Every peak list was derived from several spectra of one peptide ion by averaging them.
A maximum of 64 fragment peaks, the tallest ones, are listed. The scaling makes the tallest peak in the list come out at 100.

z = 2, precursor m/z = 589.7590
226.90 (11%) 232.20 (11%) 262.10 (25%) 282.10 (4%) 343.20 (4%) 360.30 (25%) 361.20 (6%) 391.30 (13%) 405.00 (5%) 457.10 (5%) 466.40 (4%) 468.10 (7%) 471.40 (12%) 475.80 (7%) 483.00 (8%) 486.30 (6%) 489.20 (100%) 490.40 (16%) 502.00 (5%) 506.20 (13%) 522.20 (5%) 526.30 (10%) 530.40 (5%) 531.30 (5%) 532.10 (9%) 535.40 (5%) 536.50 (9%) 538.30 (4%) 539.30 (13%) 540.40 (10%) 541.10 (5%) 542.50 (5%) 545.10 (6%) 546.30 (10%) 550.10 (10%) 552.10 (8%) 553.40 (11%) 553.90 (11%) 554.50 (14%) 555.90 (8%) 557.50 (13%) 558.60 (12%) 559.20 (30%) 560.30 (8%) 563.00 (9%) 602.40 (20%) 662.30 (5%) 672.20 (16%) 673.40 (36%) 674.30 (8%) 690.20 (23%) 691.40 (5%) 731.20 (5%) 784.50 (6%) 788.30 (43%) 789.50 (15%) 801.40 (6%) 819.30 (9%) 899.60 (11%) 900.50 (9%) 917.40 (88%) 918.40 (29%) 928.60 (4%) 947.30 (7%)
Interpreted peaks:
232.20 y2 +GR
360.30 y3 +Q
489.20 y4 +E
602.40 y5 +I
673.40 y6 +A
788.30 y7 +D
917.40 y8 +E
539.30 y9^2 +C[Carbamidomethyl]
262.10 b2 +TC[Carbamidomethyl]
391.30 b3 +E
506.20 b4 +D
690.20 b6 +AI
819.30 b7 +E
947.30 b8 +Q
343.20 y3-NH3
559.20 b5-H2O
672.20 b6-H2O
801.40 b7-H2O
662.30 a6
361.20 y3 13C
490.40 y4 13C
560.30 b5-H2O 13C
674.30 y6 13C
918.40 y8 13C
Best hit: TC[Carbamidomethyl]EDAIEQGR
Reliability: 99%
Modified residues: carbamidomethylation on C2
Molecular formula: C45H75N15O20S
Monoisotopic mass: 1177.5034 Da
Share of listed intensity explained: 64%
From protein: Heat shock protein sti1 homolog (sti1, Q9USI5)
Residues whose order the peaks leave open: G9-R10

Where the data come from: Taxon: Schizosaccharomyces pombe. Spectra were acquired by CID fragmentation. Fragment tolerance: 0.5 m/z.